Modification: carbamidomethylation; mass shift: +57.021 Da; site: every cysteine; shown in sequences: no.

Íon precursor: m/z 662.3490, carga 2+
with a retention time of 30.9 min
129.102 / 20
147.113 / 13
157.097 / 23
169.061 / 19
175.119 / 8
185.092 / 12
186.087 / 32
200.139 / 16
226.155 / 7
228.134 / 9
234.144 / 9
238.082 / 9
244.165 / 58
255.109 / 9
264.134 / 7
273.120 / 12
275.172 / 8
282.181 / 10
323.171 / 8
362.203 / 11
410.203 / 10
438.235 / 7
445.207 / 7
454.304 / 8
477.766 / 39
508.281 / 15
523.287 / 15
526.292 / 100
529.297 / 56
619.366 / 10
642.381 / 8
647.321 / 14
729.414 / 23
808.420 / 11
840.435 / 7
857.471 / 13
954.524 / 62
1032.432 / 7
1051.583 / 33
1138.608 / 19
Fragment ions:
- 147.113: y1 +K
- 244.165: y2 +P
- 529.297: y5 +PST
- 642.381: y6 +L
- 729.414: y7 +S
- 857.471: y8 +Q
- 954.524: y9 +P
- 477.766: y9 2+
- 1051.583: y10 +P
- 526.292: y10 2+
- 1138.608: y11 +S
- 186.087: b2 +GQ
- 273.120: b3 +S
- 129.102: y1-H2O
- 226.155: y2-H2O
- 169.061: b2-NH3
- 255.109: b3-H2O
- 157.097: internal-SP-CO
- 185.092: internal-SP
- 323.171: internal-PPQ
- 410.203: internal-QSPP
- 523.287: internal-PPQSL
Peptide candidates:
  GQSPPQSLPSTPK [very strong]
Modified residues: none; Formula: C57H94N16O20; Precursor mass error: +0.3 ppm; Matched intensity: 78%; Cleavages seen: 9 of 12; Protein: Pre-B-cell leukemia transcription factor-interacting protein 1 (PBXIP1, Q96AQ6); Protein positions: 123-135; Measured neutral mass: 1322.683 Da

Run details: The biological material was derived from Homo sapiens. Sample details: clinical group: histologically normal; time: adult; material: spinal cord; extract: basic reversed-phase peptide fractionation; method: basic reversed-phase fractionation, LTQ Orbitrap Elite; fraction: 20. Dissociation method: HCD.